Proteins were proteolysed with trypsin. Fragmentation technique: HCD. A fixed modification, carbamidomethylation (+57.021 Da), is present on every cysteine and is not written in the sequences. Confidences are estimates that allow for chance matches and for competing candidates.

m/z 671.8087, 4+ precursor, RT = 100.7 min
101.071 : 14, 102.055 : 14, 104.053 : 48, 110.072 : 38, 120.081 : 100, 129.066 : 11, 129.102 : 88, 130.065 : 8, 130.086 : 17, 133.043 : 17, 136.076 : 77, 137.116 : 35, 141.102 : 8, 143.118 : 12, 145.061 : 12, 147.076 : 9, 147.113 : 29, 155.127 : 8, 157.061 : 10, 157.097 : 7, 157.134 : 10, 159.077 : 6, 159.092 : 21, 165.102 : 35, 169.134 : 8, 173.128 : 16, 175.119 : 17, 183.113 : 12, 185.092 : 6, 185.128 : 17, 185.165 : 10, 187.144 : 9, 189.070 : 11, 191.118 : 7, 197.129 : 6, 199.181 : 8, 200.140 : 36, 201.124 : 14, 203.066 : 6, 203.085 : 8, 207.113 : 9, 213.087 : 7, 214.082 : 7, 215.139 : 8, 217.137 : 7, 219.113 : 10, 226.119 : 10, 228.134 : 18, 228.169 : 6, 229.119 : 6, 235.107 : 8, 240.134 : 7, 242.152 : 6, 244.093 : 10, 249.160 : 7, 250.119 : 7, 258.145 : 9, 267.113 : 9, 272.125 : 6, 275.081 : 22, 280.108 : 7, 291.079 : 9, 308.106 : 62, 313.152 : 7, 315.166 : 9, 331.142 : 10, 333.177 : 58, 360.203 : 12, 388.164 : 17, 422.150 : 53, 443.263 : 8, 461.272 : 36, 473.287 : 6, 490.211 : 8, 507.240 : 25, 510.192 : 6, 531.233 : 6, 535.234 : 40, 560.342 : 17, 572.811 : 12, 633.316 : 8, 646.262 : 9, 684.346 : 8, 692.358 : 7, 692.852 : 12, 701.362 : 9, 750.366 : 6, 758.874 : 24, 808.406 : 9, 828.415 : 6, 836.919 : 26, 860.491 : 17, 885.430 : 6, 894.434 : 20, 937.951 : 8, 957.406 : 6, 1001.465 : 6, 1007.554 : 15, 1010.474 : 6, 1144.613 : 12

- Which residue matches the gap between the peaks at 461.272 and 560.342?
  Here the gap is 99.070, a match for valine (V) with its residue mass of 99.068.

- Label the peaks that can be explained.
  147.113 = y1 | 333.177 = y3 | 461.272 = y4 | 560.342 = y5 | 860.491 = y8 | 1007.554 = y9 | 1144.613 = y10 | 572.811 = y10^2+ | 701.362 = y12^2+ | 758.874 = y13^2+ | 808.406 = y14^2+ | 836.919 = y15^2+ | 894.434 = y16^2+ | 937.951 = y17^2+ | 308.106 = b2 | 422.150 = b3 | 535.234 = b4 | 129.102 = y1-18 | 130.086 = y1-17 | 258.145 = y2-18 | 315.166 = y3-18 | 443.263 = y4-18 | 692.358 = y12-18^2+ | 692.852 = y12-17^2+ | 750.366 = y13-17^2+ | 885.430 = y16-18^2+ | 1001.465 = y19-17^2+ | 280.108 = a2 | 507.240 = a4 | 145.061 = internal GS | 157.097 = internal GV | 189.070 = internal MG | 200.140 = internal NI-28 | 203.066 = internal SN[Deamidated] | 207.113 = internal FS-28 | 228.134 = internal NI | 228.169 = internal VK | 235.107 = internal FS | 244.093 = internal DQ | 272.125 = internal N[Deamidated]GV | 275.081 = internal CN | 388.164 = internal CNI | 510.192 = internal DQEH | 101.071 = imm(Q) | 102.055 = imm(E) | 104.053 = imm(M) | 110.072 = imm(H) | 120.081 = imm(F) | 133.043 = imm(C(cam))

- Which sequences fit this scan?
  FCNIMGSSN[Deamidated]GVDQEHFSNVVKGEK (confidence 0.99)